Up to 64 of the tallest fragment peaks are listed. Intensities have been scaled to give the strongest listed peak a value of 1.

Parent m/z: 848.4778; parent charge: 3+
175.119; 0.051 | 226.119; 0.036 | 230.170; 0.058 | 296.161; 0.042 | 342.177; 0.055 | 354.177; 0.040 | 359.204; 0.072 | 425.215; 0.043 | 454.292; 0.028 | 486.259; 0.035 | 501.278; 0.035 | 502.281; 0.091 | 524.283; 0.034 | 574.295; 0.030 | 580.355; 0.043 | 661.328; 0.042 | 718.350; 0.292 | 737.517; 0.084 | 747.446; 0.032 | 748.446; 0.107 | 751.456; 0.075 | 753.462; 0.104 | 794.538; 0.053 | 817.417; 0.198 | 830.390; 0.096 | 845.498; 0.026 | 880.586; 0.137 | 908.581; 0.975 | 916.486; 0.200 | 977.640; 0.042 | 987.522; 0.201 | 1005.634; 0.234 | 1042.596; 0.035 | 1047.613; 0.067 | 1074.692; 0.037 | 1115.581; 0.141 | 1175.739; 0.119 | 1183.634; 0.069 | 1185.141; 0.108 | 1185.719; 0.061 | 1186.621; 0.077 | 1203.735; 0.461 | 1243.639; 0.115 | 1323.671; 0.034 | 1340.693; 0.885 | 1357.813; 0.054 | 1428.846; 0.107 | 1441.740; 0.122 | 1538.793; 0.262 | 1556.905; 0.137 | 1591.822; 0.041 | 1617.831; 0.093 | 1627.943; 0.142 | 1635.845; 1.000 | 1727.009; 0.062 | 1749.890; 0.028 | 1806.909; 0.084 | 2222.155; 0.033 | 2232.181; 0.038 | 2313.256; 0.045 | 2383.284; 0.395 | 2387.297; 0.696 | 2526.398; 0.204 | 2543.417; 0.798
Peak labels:
* 175.119 = y1+ +R
* 359.204 = y3+ +PS
* 574.295 = y5+ +SQ
* 661.328 = y6+ +S
* 718.350 = y7+ +G
* 817.417 = y8+ +V
* 916.486 = y9+ +V
* 987.522 = y10+ +A
* 1115.581 = y11+ +Q
* 1186.621 = y12+ +A
* 1243.639 = y13+ +G
* 1340.693 = y14+ +P
* 1441.740 = y15+ +T
* 1538.793 = y16+ +P
* 1635.845 = y17+ +P
* 1749.890 = y18+ +N
* 1806.909 = y19+ +G
* 737.517 = b1+ +[TMTpro]-K[TMTpro]
* 794.538 = b2+ +G
* 908.581 = b3+ +N
* 1005.634 = b4+ +P
* 1203.735 = b6+ +PT
* 1357.813 = b8+ +PG
* 1428.846 = b9+ +A
* 1556.905 = b10+ +Q
* 1627.943 = b11+ +A
* 1727.009 = b12+ +V
* 342.177 = y3-NH3+
* 1323.671 = y14-NH3+
* 1617.831 = y17-H2O+
* 1185.719 = b6-H2O+
* 880.586 = a3+
* 977.640 = a4+
* 1175.739 = a6+
* 2543.417 = prec+
* 226.119 = internal QP
* 296.161 = internal PPT
* 354.177 = internal PGAQ
* 425.215 = internal PGAQA
* 524.283 = internal PGAQAV
Interpretation: [TMTpro]-K[TMTpro]GNPPTPGAQAVVGSSQPSR (confidence 0.99)
Modified residues: a TMTpro tag on the N-terminus and a TMTpro tag on K1
Chemical formula: C97[13C]14H185N29[15N]4O34
Calculated mass: 2542.4113 Da
Error: +0.1 ppm
Bond coverage: 17 of 19
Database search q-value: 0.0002
Protein match: RING-type E3 ubiquitin transferase (Zfp598, D3ZR64)
Position in protein: 507-526
Organism: Rattus norvegicus
Residues whose order the peaks leave open: S16-Q17, P18-S19

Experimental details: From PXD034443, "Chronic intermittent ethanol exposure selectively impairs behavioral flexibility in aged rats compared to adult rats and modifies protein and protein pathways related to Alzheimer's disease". Derived from Rattus norvegicus. Recorded for this sample: material: hippocampus; time: young adult (8 weeks old at start); tmt mix: ethanol gavage and water gavage rats; fraction: 11. Protease: trypsin. Instrument of acquisition: Q Exactive HF.